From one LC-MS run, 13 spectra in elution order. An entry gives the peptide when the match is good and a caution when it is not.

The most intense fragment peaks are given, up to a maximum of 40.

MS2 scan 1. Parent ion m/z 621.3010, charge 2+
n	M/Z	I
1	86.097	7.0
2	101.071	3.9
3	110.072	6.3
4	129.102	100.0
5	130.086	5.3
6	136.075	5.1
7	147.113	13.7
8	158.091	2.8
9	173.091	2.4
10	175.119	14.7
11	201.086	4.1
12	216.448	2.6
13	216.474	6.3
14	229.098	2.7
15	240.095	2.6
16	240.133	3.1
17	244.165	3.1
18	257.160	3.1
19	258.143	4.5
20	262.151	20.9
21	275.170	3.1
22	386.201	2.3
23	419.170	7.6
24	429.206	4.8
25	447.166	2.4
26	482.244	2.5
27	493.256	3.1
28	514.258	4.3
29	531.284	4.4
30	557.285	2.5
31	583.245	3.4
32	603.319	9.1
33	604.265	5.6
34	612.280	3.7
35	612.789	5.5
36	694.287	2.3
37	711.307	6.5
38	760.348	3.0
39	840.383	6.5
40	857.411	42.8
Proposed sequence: C(pyrocam)IKPNDQQQK (confidence 0.75)
Interpreted peaks:
86.097	immonium L/I
101.071	immonium Q
129.102	y_1-H2O
130.086	y_1-NH3
147.113	y_1
229.098	a_2
257.160	y_2-H2O
258.143	y_2-NH3
275.170	y_2
386.201	y_3-NH3
429.206	y_7(2+)
482.244	b_4
493.256	y_8(2+)
514.258	y_4-NH3
531.284	y_4
583.245	PNDQQ internal
612.280	precursor-H2O(2+)
612.789	precursor-NH3(2+)
694.287	b_6-NH3
711.307	b_6
760.348	y_6
840.383	y_7-NH3
857.411	y_7

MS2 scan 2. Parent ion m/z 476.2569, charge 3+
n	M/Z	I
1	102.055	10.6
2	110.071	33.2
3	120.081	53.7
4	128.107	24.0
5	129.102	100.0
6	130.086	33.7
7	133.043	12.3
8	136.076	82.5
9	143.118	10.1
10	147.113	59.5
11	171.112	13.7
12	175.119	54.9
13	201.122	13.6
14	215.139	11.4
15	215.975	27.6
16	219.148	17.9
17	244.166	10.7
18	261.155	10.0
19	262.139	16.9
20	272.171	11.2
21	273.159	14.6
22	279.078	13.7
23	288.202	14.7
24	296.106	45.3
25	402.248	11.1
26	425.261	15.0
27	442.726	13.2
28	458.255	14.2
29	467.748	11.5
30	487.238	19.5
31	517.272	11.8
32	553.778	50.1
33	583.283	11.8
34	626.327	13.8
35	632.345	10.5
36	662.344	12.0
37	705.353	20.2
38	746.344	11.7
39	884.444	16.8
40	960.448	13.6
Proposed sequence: (+26)-RGEVGTYNVHLR (confidence 0.25)
Interpreted peaks:
102.055	immonium E
110.071	immonium H
136.076	immonium Y
175.119	y_1
288.202	y_2
425.261	y_3
626.327	b_6

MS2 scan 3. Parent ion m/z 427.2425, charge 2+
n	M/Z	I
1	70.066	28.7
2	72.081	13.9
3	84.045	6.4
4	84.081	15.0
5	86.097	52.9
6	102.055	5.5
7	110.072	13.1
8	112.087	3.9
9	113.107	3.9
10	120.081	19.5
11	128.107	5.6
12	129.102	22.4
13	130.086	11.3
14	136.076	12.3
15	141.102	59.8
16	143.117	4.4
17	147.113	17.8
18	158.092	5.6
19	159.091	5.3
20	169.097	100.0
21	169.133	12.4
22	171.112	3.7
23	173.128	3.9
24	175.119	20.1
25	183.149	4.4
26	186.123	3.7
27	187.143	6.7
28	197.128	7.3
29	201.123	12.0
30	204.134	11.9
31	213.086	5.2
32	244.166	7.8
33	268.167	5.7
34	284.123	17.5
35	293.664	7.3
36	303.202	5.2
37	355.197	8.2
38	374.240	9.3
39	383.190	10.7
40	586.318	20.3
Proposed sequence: (+26)-AAVPDAVGK (confidence 0.85)
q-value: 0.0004
Interpreted peaks:
70.066	immonium P
72.081	immonium V
84.081	immonium K-NH3
129.102	y_1-H2O
130.086	y_1-NH3
141.102	a_2
143.117	AV-CO internal
147.113	y_1
169.097	b_2
169.133	VP-CO internal
171.112	AV internal
186.123	y_2-H2O
197.128	VP internal
204.134	y_2
213.086	PD internal
268.167	b_3
284.123	PDA internal
293.664	y_6(2+)
303.202	y_3
374.240	y_4
383.190	AVPD internal
586.318	y_6

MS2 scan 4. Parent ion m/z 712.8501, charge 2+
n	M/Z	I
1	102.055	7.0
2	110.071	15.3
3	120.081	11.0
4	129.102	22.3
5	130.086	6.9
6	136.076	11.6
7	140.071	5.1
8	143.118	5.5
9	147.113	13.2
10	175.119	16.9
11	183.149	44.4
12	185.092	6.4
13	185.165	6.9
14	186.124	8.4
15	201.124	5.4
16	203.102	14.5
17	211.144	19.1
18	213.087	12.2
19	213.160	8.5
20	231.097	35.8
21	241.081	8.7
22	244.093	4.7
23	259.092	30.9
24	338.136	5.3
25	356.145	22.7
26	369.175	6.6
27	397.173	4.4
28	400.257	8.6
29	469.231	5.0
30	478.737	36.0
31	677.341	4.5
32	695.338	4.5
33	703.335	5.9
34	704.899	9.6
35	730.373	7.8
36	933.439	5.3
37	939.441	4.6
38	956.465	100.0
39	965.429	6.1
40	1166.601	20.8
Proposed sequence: (ac)-SEPIPESNEGPVK (confidence 0.85)
Molecular formula: C61H97N15O24
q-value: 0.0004
Interpreted peaks:
102.055	a_1
129.102	y_1-H2O
130.086	y_1-NH3
147.113	y_1
183.149	PI-CO internal
211.144	PI internal
231.097	a_2
241.081	b_2-H2O
244.093	NE internal
259.092	b_2
338.136	b_3-H2O
356.145	b_3
400.257	y_4
469.231	b_4
478.737	y_9(2+)
730.373	y_7
939.441	y_9-NH3
956.465	y_9
1166.601	y_11

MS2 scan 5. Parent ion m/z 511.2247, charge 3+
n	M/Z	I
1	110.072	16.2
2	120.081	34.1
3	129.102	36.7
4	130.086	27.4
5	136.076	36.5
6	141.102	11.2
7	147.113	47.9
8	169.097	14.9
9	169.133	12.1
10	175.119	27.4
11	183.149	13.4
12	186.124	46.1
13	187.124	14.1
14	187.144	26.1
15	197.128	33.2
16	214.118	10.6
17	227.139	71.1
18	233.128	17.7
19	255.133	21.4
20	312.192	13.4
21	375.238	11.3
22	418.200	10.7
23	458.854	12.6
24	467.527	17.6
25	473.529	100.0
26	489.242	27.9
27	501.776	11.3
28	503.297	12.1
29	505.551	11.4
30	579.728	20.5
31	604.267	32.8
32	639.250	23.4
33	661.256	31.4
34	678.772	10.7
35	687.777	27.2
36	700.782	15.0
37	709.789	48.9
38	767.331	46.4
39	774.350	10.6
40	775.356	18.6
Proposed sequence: LPYTEEEEQLSR + a calcium ion in place of two protons (+37.947 Da) (site open) (confidence 0.90)
Interpreted peaks:
136.076	immonium Y
175.119	y_1
183.149	a_2
375.238	y_3
473.529	y_11(3+)
503.297	y_4
505.551	precursor-NH3(3+)
579.728	y_9(2+)
661.256	y_10(2+)
700.782	y_11-H2O(2+)
709.789	y_11(2+)

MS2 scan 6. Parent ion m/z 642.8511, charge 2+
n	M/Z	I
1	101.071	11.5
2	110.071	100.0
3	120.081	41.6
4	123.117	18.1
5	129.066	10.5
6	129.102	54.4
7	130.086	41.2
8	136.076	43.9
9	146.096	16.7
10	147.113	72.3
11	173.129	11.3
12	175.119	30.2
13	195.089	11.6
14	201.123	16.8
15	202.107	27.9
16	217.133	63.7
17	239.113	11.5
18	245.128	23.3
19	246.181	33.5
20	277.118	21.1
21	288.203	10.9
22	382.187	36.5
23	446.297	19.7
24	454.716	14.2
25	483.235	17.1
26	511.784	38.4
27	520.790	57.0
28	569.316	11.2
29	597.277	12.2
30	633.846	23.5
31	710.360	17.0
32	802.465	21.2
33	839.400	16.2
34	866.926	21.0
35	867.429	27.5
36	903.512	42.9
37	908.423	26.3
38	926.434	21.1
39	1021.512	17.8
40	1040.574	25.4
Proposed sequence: (+26)-FAHTNIESLVK (confidence 0.60)
Interpreted peaks:
110.071	immonium H
120.081	immonium F
129.102	y_1-H2O
130.086	y_1-NH3
146.096	a_1
147.113	y_1
173.129	SL-CO internal
201.123	SL internal
217.133	a_2
239.113	HT internal
245.128	b_2
246.181	y_2
382.187	b_3
446.297	y_4
454.716	b_8-H2O(2+)
483.235	b_4
511.784	y_9-H2O(2+)
520.790	y_9(2+)
597.277	b_5
633.846	precursor-H2O(2+)
710.360	b_6
802.465	y_7
839.400	b_7
903.512	y_8
908.423	b_8-H2O
926.434	b_8
1021.512	b_9-H2O
1040.574	y_9

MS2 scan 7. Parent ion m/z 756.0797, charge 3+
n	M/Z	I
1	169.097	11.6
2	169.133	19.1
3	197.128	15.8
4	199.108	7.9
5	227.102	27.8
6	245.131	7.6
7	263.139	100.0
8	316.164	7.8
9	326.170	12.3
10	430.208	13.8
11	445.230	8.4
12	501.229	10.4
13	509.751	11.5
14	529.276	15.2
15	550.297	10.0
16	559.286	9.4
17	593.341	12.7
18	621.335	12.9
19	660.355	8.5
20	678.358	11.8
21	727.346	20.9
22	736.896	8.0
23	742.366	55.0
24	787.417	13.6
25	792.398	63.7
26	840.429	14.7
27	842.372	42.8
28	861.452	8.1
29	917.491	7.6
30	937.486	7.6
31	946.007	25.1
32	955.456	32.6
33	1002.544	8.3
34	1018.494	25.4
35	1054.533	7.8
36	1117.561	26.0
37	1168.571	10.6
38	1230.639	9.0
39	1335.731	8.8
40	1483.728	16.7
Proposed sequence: GSLVHVKDTDIAVHTFLGIPF (confidence 0.90)
Molecular formula: C106H164N26O29
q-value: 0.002
Peptide ends: one end was not made by the enzyme
Interpreted peaks:
263.139	y_2
593.341	b_6
736.896	b_14(2+)
787.417	b_15(2+)
917.491	b_17(2+)
937.486	b_18-NH3(2+)
946.007	b_18(2+)
1002.544	b_19(2+)
1335.731	b_13

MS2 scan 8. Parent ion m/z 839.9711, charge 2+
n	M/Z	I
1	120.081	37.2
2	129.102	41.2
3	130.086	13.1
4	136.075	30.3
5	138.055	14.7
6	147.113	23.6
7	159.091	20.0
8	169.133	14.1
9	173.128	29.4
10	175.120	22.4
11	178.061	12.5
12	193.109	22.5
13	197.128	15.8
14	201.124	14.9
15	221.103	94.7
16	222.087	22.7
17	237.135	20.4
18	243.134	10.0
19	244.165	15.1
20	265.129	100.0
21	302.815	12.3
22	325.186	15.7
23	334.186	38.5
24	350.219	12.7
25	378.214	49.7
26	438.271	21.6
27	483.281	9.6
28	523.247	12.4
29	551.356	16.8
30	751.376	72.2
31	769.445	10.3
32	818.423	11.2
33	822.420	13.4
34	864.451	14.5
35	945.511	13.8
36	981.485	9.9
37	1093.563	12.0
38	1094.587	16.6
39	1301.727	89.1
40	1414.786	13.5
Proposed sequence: (+26)-THLPVQLLPSSFWK (confidence 0.35)
Interpreted peaks:
120.081	immonium F
129.102	y_1-H2O
130.086	y_1-NH3
147.113	y_1
159.091	immonium W
169.133	PV-CO internal
197.128	PV internal
237.135	a_2
265.129	b_2
325.186	PVQ internal
350.219	a_3
378.214	b_3
438.271	LPVQ internal
551.356	PVQLL internal
751.376	y_6
864.451	y_7
1301.727	y_11

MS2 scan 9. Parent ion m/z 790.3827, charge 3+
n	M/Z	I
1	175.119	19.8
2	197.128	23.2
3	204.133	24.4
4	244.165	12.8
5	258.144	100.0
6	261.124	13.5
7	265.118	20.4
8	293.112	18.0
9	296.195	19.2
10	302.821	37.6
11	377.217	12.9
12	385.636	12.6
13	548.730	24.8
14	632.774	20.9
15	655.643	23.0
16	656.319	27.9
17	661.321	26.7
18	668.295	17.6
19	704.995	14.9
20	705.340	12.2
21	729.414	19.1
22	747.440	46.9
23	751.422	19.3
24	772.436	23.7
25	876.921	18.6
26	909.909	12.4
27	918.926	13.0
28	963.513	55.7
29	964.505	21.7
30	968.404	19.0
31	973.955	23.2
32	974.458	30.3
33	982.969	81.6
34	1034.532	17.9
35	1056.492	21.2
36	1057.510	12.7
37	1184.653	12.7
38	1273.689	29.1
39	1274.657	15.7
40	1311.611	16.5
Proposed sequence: SGLFPDDVVQPAAAPDLSFSLGK plus a calcium ion in place of two protons (+37.947 Da), site not determined (confidence 0.40)
Interpreted peaks:
204.133	y_2
258.144	b_3
751.422	y_7
876.921	y_17(2+)
963.513	y_9
968.404	b_9
973.955	y_19-H2O(2+)
974.458	y_19-NH3(2+)
982.969	y_19(2+)
1034.532	y_10
1056.492	y_20(2+)
1273.689	y_13

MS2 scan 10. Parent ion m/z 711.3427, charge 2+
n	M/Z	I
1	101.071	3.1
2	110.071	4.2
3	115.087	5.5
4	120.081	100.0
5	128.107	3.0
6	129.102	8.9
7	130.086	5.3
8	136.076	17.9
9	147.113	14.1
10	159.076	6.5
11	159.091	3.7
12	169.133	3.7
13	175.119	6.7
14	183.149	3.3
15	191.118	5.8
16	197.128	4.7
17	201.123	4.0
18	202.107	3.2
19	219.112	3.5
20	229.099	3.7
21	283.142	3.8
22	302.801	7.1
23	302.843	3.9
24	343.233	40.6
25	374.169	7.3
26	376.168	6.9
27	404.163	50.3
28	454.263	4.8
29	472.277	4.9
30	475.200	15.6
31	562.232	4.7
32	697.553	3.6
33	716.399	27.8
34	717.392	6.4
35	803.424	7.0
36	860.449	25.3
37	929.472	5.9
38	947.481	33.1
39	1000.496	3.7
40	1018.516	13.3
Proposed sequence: C(pyrocam)LFASGSPFEPVK (confidence 0.70)
Interpreted peaks:
120.081	immonium F
129.102	y_1-H2O
130.086	y_1-NH3
147.113	y_1
159.076	AS internal
169.133	PV-CO internal
191.118	FA-CO internal
197.128	PV internal
219.112	FA internal
229.099	a_2
343.233	y_3
374.169	PFE internal
376.168	a_3
404.163	b_3
454.263	y_4-H2O
472.277	y_4
475.200	b_4
562.232	b_5
716.399	y_6
803.424	y_7
860.449	y_8
929.472	y_9-H2O
947.481	y_9
1018.516	y_10

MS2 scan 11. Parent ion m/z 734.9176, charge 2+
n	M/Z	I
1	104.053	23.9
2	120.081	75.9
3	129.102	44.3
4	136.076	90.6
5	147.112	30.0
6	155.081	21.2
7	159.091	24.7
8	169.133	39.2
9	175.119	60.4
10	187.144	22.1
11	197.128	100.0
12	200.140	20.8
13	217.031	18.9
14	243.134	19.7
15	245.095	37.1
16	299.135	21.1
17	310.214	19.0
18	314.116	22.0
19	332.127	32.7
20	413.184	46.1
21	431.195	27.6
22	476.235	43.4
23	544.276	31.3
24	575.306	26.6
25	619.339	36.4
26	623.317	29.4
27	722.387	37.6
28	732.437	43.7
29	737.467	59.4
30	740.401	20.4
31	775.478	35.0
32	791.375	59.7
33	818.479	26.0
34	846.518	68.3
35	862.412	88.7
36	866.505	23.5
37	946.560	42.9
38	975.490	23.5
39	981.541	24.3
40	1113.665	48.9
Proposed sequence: (ac)-AGAGGPGLAALVAFVR (confidence 0.35)
Interpreted peaks:
120.081	immonium F
175.119	y_1
299.135	b_4
623.317	b_8
775.478	y_7
846.518	y_8
1113.665	y_11

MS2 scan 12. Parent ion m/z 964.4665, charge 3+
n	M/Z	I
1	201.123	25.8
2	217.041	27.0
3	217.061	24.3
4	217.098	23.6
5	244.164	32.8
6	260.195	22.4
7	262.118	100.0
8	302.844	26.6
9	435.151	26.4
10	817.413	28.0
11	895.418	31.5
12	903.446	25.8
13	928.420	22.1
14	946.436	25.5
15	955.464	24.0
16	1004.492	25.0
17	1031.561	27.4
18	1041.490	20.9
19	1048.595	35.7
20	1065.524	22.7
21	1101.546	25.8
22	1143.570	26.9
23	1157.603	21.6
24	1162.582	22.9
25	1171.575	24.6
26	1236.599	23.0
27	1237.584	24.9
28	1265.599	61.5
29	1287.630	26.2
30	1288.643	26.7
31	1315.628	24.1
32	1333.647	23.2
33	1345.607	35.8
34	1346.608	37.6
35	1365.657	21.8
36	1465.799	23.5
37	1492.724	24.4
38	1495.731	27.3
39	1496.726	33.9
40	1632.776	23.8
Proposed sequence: FNVGMNGYYIVHYADDGWASLSGLLK selected as M+1 (confidence 0.55)
Interpreted peaks:
260.195	y_2
262.118	b_2
1004.492	y_18(2+)
1031.561	y_10
1162.582	y_21-H2O(2+)
1171.575	y_21(2+)
1265.599	y_23(2+)
1315.628	y_13-NH3
1495.731	y_14
1496.726	y_14 isotope
1632.776	y_15

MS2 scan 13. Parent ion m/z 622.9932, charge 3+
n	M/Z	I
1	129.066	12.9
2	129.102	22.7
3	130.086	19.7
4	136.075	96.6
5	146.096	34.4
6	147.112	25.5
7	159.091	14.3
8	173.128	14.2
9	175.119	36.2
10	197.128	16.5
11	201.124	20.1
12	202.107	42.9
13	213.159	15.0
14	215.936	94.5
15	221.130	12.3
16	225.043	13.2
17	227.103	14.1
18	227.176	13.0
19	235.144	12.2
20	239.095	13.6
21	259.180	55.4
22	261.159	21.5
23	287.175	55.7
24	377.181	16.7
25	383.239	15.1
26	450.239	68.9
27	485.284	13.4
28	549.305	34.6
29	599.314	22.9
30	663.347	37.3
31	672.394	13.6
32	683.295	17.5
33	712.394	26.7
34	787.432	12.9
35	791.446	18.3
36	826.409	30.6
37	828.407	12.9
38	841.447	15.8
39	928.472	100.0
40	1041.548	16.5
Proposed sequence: (+26)-IFYVNYLSELSEHVK (confidence 0.90)
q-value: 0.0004
Interpreted peaks:
129.102	y_1-H2O
130.086	y_1-NH3
136.075	immonium Y
147.112	y_1
173.128	LS-CO internal
201.124	LS internal
259.180	a_2
287.175	b_2
377.181	YVN internal
383.239	y_3
450.239	b_3
549.305	b_4
599.314	y_5
663.347	b_5
712.394	y_6
826.409	b_6
841.447	y_7
928.472	y_8
1041.548	y_9

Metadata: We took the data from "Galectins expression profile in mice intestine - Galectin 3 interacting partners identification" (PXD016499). The analysed material came from Mus musculus. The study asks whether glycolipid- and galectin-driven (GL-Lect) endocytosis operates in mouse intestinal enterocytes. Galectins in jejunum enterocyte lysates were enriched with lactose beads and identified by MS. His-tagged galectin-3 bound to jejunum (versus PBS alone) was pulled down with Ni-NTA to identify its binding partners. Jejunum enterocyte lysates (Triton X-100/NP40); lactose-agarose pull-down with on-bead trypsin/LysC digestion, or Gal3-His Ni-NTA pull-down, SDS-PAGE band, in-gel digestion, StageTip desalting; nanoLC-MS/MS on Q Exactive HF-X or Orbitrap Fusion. Recorded for this sample: strain: C57BL/6; material: jejunum enterocytes. Digested with trypsin. The peptide ions were fragmented by HCD.